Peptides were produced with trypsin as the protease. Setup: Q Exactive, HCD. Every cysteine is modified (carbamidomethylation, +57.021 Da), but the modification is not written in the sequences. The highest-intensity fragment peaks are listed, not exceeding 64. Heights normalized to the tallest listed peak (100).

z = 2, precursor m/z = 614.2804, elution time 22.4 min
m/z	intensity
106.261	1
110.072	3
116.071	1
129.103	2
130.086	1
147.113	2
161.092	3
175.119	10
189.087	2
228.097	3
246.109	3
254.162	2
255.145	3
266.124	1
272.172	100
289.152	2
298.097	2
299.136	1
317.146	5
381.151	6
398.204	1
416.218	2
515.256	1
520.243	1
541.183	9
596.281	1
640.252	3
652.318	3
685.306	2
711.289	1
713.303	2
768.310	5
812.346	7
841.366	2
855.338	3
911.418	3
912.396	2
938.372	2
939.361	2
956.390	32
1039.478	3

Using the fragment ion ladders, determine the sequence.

For the precursor at m/z 614.2804 in charge state 2+, the neutral mass is 1226.546 Da.

y ladder as read from the C-terminus, with water plus a proton (19.018) as the base:
y1 175.119: +156.101 = R
y2 272.172: +97.053 = P
y4 515.256: +243.084 = a gap that may be D + Q, or E + N, or G + W (this step gives no order)
y5 652.318: +137.062 = H
y6 812.346: +160.028 = C(+57.02)
y7 911.418: +99.072 = V
y? 1039.478: +128.060 = a gap that may be Q, or A + G (this step gives no order)
From: last y ion; to: whole peptide (MH+); difference: 188.08 = a gap that may be G + M, or S + T (this step gives no order)

The b series goes from the N-terminus, and its starting value is a proton (1.007):
b2 189.087: +188.080 = a gap that may be G + M, or S + T (this step gives no order)
b3 246.109: +57.022 = G
b4 317.146: +71.037 = A
b5 416.218: +99.072 = V
b7 713.303: +297.085 = a gap that may be C(+57.02) + H (this step gives no order)
b8 841.366: +128.063 = Q
b9 956.390: +115.024 = D
What remains between the final b ion and the whole peptide (MH+, less water)? 253.15 = a gap that may be P + R (this step gives no order)

Combined: (188.080 Da)GAVCHQDPR. These steps give only the mass of each gap.

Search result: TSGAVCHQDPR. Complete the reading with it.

TS accounts for the 188.080 gap (calc. 188.080).
Total: 1226.546 Da calculated, 1226.546 Da from the precursor.

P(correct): 99%
Matched peaks:
mz,ion
175.12,y1+
272.17,y2+
515.26,y4+
652.32,y5+
812.35,y6+
911.42,y7+
1039.48,y9+
520.24,y9++
189.09,b2+
246.11,b3+
317.15,b4+
416.22,b5+
713.30,b7+
841.37,b8+
956.39,b9+
254.16,y2-H2O+
255.15,y2-NH3+
228.10,b3-H2O+
299.14,b4-H2O+
398.20,b5-H2O+
938.37,b9-H2O+
939.36,b9-NH3+
161.09,a2+
289.15,a4+
685.31,a7+
266.12,internal-HQ
298.10,internal-CH
381.15,internal-HQD
541.18,internal-CHQD
110.07,immonium H